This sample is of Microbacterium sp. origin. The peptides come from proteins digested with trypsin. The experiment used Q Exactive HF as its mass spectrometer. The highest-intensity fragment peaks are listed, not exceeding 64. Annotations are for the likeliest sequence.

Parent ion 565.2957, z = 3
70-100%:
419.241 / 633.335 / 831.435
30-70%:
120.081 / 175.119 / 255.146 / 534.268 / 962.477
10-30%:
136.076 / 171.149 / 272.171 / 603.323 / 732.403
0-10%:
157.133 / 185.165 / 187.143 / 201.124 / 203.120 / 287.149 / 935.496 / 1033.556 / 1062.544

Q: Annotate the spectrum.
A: 120.08 (imm(F)); 175.12 (y1); 255.15 (y2-NH3); 272.17 (y2); 287.15 (b2-NH3); 419.24 (y3); 534.27 (y4); 603.32 (b5); 633.34 (y5); 732.40 (y6); 831.44 (b7); 962.48 (b8)

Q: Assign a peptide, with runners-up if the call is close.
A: FRIGELDMVVDFPR, probability 99%

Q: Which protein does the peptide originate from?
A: (2Fe-2S)-binding protein (NS220_00315, A0A147F1M7, Microbacterium testaceum), residues 356 to 369 (shared; other genes: 3).